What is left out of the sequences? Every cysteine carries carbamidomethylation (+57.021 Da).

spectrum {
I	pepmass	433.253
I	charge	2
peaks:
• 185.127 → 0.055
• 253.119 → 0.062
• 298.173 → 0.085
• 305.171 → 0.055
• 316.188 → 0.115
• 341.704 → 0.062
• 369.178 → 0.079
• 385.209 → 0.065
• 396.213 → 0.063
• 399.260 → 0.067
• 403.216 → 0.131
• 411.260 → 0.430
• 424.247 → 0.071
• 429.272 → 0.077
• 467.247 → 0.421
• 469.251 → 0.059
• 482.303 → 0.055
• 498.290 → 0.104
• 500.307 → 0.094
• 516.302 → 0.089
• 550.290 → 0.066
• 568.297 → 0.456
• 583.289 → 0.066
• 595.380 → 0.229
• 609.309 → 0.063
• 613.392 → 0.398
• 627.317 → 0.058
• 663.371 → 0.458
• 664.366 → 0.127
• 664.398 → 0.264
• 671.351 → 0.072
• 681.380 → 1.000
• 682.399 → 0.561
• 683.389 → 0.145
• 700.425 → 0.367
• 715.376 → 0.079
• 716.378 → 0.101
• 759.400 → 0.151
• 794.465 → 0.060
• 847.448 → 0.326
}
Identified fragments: {"253.119": "y2 +SF", "467.247": "y3 +K(hib)", "568.297": "y4 +T", "681.380": "y5 +I", "794.465": "y6 +I", "185.127": "b2 +AI", "399.260": "b4 +IT", "613.392": "b5 +K(hib)", "700.425": "b6 +S", "550.290": "y4-H2O", "663.371": "y5-H2O", "595.380": "b5-H2O", "683.389": "b6-NH3", "424.247": "p-H2O++", "316.188": "TK(hib) internal", "385.209": "TK(hib)S-H2O internal", "403.216": "TK(hib)S internal", "411.260": "ITK(hib)-H2O internal", "429.272": "ITK(hib) internal", "516.302": "ITK(hib)S internal"}
Peptide candidates:
* AIITK(hib)SF: 0.90
Elemental formula: C41H68N8O12; Share of listed intensity explained: 65%; Cleavages seen: 6 of 6; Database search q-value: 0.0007; From protein: Aconitate hydratase, mitochondrial (Aco2, Q99KI0); Protein positions: 685-691; Taxon: Mus musculus; Neutral mass: 864.491 Da

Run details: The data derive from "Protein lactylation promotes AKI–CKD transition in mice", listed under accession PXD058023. This one is from Mus musculus. Recorded for this sample: material: kidney. Peptides were generated by digestion with trypsin. Acquisition was done on timsTOF Pro. Charge deconvolution was applied to those fragments whose charge was readable.